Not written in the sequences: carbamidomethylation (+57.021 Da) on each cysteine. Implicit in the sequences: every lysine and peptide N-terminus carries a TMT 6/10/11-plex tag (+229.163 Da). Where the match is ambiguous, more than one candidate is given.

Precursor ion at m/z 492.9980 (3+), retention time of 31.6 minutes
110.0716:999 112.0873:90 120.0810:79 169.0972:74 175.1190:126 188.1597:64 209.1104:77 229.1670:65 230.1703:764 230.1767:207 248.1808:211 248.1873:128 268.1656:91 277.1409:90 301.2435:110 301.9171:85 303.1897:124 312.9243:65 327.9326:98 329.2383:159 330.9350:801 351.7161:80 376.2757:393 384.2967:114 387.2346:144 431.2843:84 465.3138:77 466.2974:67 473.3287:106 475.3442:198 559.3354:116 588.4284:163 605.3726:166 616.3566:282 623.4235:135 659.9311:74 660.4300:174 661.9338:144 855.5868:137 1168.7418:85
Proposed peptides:
1. VHRPAVLVK | 99%
PTMs: only the fixed ones | Chemical formula: C63[13C]8H123N17[15N]2O14 | Share of listed intensity explained: 51% | Bond coverage: 6 of 8
Ion assignments: 110.0716: H immonium; 112.0873: R-17 immonium; 230.1703: intact tag; 268.1656: PAV internal; 301.2435: a1; 303.1897: b3-17(2+); 329.2383: b1; 351.7161: b4-17(2+); 376.2757: y1; 387.2346: b5-17(2+); 466.2974: b2; 475.3442: y2; 588.4284: y3; 605.3726: b3-17; 855.5868: y6

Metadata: Biological source: Homo sapiens. Sample details: run type: fraction series; material: cells; fraction: 8. The peptides come from proteins digested with trypsin. Spectra from Q Exactive HF, fragmentation method HCD.